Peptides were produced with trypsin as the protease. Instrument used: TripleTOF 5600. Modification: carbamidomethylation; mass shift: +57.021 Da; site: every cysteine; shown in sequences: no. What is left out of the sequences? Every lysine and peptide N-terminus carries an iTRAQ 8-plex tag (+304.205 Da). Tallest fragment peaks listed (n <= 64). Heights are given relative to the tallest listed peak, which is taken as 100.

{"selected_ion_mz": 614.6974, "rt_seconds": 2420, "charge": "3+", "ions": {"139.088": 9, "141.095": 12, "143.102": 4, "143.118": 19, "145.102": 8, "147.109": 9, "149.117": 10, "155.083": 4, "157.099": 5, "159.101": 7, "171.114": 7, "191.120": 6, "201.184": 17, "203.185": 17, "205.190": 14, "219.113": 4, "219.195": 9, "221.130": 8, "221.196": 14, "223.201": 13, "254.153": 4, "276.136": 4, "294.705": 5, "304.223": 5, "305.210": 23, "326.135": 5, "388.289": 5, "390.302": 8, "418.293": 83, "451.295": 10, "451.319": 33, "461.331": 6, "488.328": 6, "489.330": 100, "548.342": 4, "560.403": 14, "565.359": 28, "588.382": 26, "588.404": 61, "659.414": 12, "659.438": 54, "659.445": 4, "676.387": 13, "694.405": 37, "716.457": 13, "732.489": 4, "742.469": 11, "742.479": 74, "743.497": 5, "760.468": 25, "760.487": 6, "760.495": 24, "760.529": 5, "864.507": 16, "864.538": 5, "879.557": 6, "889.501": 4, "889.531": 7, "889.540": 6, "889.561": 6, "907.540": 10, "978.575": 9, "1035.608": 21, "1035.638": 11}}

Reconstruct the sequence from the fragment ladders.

Since the precursor at m/z 614.6974 has charge 3+, its neutral mass is 1841.070 Da.

The y series is read from the C-terminus and starts from water plus a proton (19.018):
y1 451.319: +432.301 = K(+304.21)
y2 565.359: +114.040 = N
y3 694.405: +129.046 = E
y5 864.507: +170.102 = a mass that would fit A + V, or G + L/I
Last y ion to whole peptide (MH+): 977.57 = a gap, left open

b ladder, read from the N-terminal end, beginning with a proton (1.007):
b1 418.293: +417.286 = L/I with the terminal +304.21
b2 489.330: +71.037 = A
b3 588.404: +99.074 = V
b4 659.438: +71.034 = A
b5 760.487: +101.049 = T
b6 907.540: +147.053 = F
b7 978.575: +71.035 = A
b8 1035.608: +57.033 = G

Given the precursor mass, the b ion at 1035.608 and the y ion at 694.405 break bonds that are 113.07 apart: L/I

Matched peptide: LAVATFAGIENK. Calculated mass: 1841.087 Da. Telling L from I takes more than these masses.

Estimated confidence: 99%
Annotation: 143.118 -> int(AV-CO), 171.114 -> int(AV), 219.113 -> int(FA), 276.136 -> int(FAG), 305.210 -> cleaved tag, 390.302 -> a1, 418.293 -> b1, 451.319 -> y1, 461.331 -> a2, 489.330 -> b2, 548.342 -> y2-NH3, 560.403 -> a3, 565.359 -> y2, 588.404 -> b3, 659.438 -> b4, 676.387 -> y3-H2O, 694.405 -> y3, 732.489 -> a5, 742.479 -> b5-H2O, 760.487 -> b5, 864.507 -> y5, 879.557 -> a6, 889.540 -> b6-H2O, 907.540 -> b6, 978.575 -> b7, 1035.608 -> b8